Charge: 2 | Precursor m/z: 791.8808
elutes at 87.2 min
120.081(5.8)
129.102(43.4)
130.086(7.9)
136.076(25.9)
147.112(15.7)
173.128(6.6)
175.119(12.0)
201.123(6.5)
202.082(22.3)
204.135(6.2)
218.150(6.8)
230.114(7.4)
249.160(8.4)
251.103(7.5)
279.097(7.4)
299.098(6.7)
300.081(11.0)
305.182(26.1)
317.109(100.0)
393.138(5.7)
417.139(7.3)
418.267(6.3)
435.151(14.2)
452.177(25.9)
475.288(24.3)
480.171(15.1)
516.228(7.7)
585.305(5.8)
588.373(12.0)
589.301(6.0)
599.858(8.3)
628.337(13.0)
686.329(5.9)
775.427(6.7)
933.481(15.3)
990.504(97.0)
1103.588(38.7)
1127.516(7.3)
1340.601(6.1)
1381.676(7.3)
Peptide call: SNDYIGGC(+57.02)QLGISAK
Estimated confidence: 99%
PTMs: carbamidomethylation on C8; Chemical formula: C66H107N19O24S; Calculated mass: 1581.7457 Da; Precursor mass error: +0.8 ppm; Share of listed intensity explained: 80%; Protein's organism: Mus musculus; Order not fixed by the main ion series: S1-N2, G7-Q9
Interpreted peaks:
120.081(5.8) ?
129.102(43.4) y1-H2O
130.086(7.9) y1-NH3
136.076(25.9) immonium Y
147.112(15.7) y1
173.128(6.6) ?
175.119(12.0) ?
201.123(6.5) y2-NH3
202.082(22.3) b2
204.135(6.2) ?
218.150(6.8) y2
230.114(7.4) ?
249.160(8.4) ?
251.103(7.5) internal DY-CO
279.097(7.4) internal DY
299.098(6.7) b3-H2O
300.081(11.0) b3-NH3
305.182(26.1) y3
317.109(100.0) b3
393.138(5.7) internal NDY
417.139(7.3) ?
418.267(6.3) y4
435.151(14.2) ?
452.177(25.9) a4
475.288(24.3) y5
480.171(15.1) b4
516.228(7.7) ?
585.305(5.8) ?
588.373(12.0) y6
589.301(6.0) ?
599.858(8.3) ?
628.337(13.0) ?
686.329(5.9) ?
775.427(6.7) ?
933.481(15.3) y9
990.504(97.0) y10
1103.588(38.7) y11
1127.516(7.3) ?
1340.601(6.1) ?
1381.676(7.3) y13

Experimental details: Origin (species): Mus musculus. Sample details: material: whole brain lysate immunoprecipitate; treatment: anti-Gαo IP, GTPγS; dose: 100 µM nucleotide; extract: gel plug in-gel tryptic digest. Digestion protease: trypsin. Instrument: Q Exactive Plus; fragmentation: HCD.